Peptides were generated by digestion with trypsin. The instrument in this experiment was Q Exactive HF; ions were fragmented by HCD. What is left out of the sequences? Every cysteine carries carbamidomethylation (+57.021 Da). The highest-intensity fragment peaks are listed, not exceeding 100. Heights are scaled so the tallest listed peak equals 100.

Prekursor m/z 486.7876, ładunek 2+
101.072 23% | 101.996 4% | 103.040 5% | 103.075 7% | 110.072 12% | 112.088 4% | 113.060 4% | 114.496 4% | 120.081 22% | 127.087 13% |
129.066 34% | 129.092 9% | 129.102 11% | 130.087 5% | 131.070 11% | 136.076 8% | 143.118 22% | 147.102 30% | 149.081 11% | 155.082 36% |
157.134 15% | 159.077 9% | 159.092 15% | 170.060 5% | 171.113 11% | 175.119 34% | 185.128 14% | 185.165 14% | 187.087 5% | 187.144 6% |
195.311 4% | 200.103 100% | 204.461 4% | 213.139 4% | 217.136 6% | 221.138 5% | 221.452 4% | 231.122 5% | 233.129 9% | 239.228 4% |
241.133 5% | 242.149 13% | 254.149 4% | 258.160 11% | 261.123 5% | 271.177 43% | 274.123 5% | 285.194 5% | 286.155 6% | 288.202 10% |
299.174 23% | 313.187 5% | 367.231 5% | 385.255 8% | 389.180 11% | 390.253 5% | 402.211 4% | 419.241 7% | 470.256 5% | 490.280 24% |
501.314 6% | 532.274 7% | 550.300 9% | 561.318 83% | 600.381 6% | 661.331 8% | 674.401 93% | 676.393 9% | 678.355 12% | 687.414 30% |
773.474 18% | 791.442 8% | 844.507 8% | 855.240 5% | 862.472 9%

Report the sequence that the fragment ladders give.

The neutral mass calculated from the precursor m/z 486.7876 and charge 2+ is 971.561 Da.

y series (read from the C-terminus; start 19.018, water plus a proton):
y1 175.119: +156.101 = R
y2 288.202: +113.083 = L/I
y3 419.241: +131.039 = M
y4 490.280: +71.039 = A
y5 561.318: +71.038 = A
y6 674.401: +113.083 = L/I
y7 773.474: +99.073 = V
y8 844.507: +71.033 = A
Final y -> MH+: 128.06 = perhaps Q, or A + G (order unknown)

Take a proton (1.007) as the start and read the b series from the N-terminus:
b ion 129.066: +128.059 = perhaps Q, or A + G (order unknown)
b ion 200.103: +71.037 = A
b ion 299.174: +99.071 = V

What the steps support is [128.059]AVLAAMLR; they leave the rest open. L = Leu or Ile.

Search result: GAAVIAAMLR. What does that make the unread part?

GA weighs 128.059, for the gap of 128.059.
The whole peptide comes to 971.559 Da, against 971.561 measured.

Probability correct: 0.99
Peak labels: 101.072 [a2] | 112.088 [imm. R-NH3] | 129.066 [b2] | 143.118 [int AV-CO] | 157.134 [int IA-CO] | 171.113 [int AV] | 175.119 [y1] | 185.128 [int IA] | 200.103 [b3] | 242.149 [int AAV] | 271.177 [y2-NH3] | 274.123 [int AAM] | 288.202 [y2] | 299.174 [b4] | 419.241 [y3] | 490.280 [y4] | 561.318 [y5] | 674.401 [y6] | 773.474 [y7] | 844.507 [y8]